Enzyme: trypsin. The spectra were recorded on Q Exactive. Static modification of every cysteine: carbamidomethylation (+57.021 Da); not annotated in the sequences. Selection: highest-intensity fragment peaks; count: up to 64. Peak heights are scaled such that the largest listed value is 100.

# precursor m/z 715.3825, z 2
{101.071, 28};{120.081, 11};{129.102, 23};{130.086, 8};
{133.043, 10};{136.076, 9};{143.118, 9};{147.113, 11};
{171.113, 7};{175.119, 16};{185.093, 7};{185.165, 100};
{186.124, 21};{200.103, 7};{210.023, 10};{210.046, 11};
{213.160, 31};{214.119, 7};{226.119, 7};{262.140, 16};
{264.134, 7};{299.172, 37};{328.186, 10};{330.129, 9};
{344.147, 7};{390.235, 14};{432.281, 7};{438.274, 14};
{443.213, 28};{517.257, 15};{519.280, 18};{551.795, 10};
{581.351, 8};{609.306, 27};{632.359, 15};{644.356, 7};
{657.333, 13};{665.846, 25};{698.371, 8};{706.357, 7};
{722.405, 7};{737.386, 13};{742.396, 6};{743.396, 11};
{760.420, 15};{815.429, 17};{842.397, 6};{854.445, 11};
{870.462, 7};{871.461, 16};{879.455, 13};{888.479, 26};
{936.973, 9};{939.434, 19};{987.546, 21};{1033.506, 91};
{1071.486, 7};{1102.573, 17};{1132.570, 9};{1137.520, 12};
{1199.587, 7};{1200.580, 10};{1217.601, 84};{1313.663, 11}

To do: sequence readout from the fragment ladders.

Precursor record: m/z 715.3825 | charge 2+ | neutral mass 1428.750 Da.

y series, C-terminal residue first, counted from water plus a proton (19.018):
y1 147.113: +128.095 = K
y2 262.140: +115.027 = D
y3 390.235: +128.095 = K
y4 519.280: +129.045 = E
y5 632.359: +113.079 = L/I
y6 760.420: +128.061 = Q
y7 888.479: +128.059 = Q
y8 987.546: +99.067 = V
y9 1102.573: +115.027 = D
y10 1217.601: +115.028 = D
Delta mass, final y ion to intact peptide (MH+): 212.16 = a gap, perhaps L/I + V

b series | from N-terminus | start H+ (1.007):
b2 213.160: +212.153 = a gap, perhaps L/I + V
b3 328.186: +115.026 = D
b4 443.213: +115.027 = D

Together the steps give [212.153]DDVQQLEKDK, with each open stretch written as its mass. Read L as L or I.

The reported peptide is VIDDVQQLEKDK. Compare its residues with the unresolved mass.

212.153: VI, 212.152 by calculation
Calculated mass 1428.746 Da; observed 1428.750 Da.

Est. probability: 0.99
Assignments:
101.071,Q immonium
129.102,y1-H2O
130.086,y1-NH3
147.113,y1
185.165,a2
213.160,b2
262.140,y2
328.186,b3
330.129,int. DDV
344.147,int. IDD
390.235,y3
443.213,b4
519.280,y4
551.795,y9++
609.306,y10++
632.359,y5
657.333,y11-NH3++
665.846,y11++
743.396,y6-NH3
760.420,y6
870.462,y7-H2O
888.479,y7
987.546,y8
1102.573,y9
1199.587,y10-H2O
1200.580,y10-NH3
1217.601,y10
1313.663,y11-NH3